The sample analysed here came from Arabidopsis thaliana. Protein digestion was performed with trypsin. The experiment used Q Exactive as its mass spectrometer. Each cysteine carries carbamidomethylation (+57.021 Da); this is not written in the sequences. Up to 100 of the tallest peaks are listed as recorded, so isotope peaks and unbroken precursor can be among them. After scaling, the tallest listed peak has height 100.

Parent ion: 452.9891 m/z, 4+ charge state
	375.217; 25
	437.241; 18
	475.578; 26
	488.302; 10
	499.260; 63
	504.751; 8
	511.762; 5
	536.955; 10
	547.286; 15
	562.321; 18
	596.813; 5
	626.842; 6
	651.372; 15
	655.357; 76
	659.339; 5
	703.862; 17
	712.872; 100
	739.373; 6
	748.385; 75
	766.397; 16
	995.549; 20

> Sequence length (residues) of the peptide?
The peptide has 16 residues.

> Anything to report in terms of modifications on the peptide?
No, nothing to report.

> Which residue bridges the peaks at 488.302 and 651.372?
The gap amounts to 163.070; the matching residue is tyrosine (Y) at residue mass 163.063.

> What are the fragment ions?
375.22 y3 +VEK, 488.30 y4 +I, 651.37 y5 +Y, 766.40 y6 +D, 995.55 y8 +TK, 562.32 y9²⁺ +K, 626.84 y10²⁺ +E, 655.36 y11²⁺ +G, 437.24 y11³⁺, 712.87 y12²⁺ +D, 475.58 y12³⁺, 748.39 y13²⁺ +A, 499.26 y13³⁺, 536.96 y14³⁺ +L, 703.86 y12-H2O²⁺, 739.37 y13-H2O²⁺

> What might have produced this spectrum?
EALADGEKTKDYIVEK
Confidence in the match: firm, 99%

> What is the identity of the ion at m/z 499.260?
m/z 499.260 is assigned as y13³⁺, that is, the last 13 residues (ADGEKTKDYIVEK), charge 3+.

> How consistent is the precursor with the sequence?
The calculated m/z equals 452.9874; accordingly, the error equals +3.8 ppm.